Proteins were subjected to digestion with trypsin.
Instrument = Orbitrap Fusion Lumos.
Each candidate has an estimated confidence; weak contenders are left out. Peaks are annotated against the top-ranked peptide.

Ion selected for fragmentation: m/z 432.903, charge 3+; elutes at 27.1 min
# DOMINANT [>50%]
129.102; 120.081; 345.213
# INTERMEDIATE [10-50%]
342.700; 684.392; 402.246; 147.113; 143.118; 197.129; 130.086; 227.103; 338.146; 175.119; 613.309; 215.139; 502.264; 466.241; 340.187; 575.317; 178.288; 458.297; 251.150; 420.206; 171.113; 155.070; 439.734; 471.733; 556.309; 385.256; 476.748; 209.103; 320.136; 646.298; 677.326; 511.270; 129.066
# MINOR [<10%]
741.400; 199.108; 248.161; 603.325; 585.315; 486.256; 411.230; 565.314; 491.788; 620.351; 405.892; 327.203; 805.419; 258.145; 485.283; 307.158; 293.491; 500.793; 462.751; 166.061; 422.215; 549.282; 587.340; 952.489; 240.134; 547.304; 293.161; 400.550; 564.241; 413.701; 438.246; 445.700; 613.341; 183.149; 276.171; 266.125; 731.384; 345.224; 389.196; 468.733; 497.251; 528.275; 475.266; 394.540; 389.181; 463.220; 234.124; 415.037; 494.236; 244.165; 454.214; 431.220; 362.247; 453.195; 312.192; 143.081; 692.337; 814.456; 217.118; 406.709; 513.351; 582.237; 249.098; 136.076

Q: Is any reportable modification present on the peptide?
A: The answer is no.

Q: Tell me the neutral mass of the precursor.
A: Take the m/z, subtract 1.00728, multiply what remains by 3, and you get 1295.687 Da.

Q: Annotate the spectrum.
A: y1 +K 147.113, y2 +T 248.161, y3 +P 345.213, y4 +I 458.297, y5 +E 587.340, y6 +P 684.392, y6²⁺ 342.700, y7²⁺ +H 411.230, y9²⁺ +EA 511.270, y10²⁺ +K 575.317, b2 +FK 276.171, b5 +EAH 613.309, b5²⁺ 307.158, b7²⁺ +PE 420.206, b8 +I 952.489, b8²⁺ 476.748, y1-H2O 129.102, y1-NH3 130.086, y3-H2O 327.203, y9-H2O²⁺ 502.264, a5 585.315, internal-IPT 312.192, internal-EAH-H2O 320.136, internal-EAH 338.146, internal-PEI 340.187, internal-KEAH 466.241, Imm-F 120.081

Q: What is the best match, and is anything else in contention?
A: FKEAHPEIPTK 99%

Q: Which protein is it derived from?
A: Lipoyl synthase (lipA, P60718), residues 221 to 231.

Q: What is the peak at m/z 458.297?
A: What appears at m/z 458.297 is y4, namely the last 4 residues (IPTK), charge 1+.

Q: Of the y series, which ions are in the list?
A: y1, y2, y3, y4, y5, y6, y7, y9 and y10.